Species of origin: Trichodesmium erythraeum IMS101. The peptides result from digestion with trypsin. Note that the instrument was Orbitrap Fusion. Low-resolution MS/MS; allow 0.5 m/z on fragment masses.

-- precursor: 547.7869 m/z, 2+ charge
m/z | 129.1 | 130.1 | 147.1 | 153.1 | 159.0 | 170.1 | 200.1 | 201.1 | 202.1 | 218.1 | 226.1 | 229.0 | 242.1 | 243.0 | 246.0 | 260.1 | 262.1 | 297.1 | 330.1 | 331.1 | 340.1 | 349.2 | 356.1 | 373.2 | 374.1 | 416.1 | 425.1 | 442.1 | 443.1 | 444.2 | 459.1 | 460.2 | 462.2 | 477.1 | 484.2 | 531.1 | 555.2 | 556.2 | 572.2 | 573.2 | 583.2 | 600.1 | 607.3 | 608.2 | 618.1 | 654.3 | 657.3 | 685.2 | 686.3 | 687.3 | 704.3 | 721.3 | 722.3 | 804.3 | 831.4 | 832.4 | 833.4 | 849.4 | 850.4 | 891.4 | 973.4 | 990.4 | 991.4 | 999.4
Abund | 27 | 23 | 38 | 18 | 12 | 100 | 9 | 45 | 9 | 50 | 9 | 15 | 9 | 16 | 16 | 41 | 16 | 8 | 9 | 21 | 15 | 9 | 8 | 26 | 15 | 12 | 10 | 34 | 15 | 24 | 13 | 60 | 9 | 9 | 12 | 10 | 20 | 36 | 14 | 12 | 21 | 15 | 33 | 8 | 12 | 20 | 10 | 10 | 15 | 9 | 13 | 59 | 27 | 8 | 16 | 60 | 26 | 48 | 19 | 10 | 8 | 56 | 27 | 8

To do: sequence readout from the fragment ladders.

With a charge of 2+, the precursor at m/z 547.7869 amounts to 1093.559 Da as a neutral molecule.

The y series goes from the C-terminus, and its starting value is water plus a proton (19.018):
y1 147.1: +128.1 = K/Q
y2 260.1: +113.0 = L/I
y3 373.2: +113.1 = L/I
y4 460.2: +87.0 = S
y5 607.3: +147.1 = F
y6 721.3: +114.0 = N
y7 849.4: +128.1 = K/Q
Gap between the last y ion and the whole peptide (MH+): 245.2 = a gap, perhaps M + N

b-ion ladder, read starting at the N-terminus, from a single proton (1.007):
b2 246.0: +245.0 = a gap, perhaps M + N
b3 374.1: +128.1 = K/Q

Putting the steps together: [245.0 Da](K/Q)NFSLL(K/Q). This is not a full sequence. L = Leu or Ile.

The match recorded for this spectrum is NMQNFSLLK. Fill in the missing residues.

- NM: calculated 245.083, observed 245.0
Whole peptide: calculated 1093.559 Da, measured 1093.559.

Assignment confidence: 99%
Assigned peaks:
ion	m/z
y7-NH3	832.4
y4	460.2
y6	721.3
a2	218.1
y7	849.4
y2	260.1
y1	147.1
y5	607.3
y1-H2O	129.1
y3	373.2
y7-NH3 iso1	833.4
y7 iso1	850.4
b2	246.0
b3	374.1
b2-NH3	229.0
b6-H2O	704.3
b5-NH3	618.1
y2-H2O	242.1
b3-H2O	356.1
y5 iso1	608.2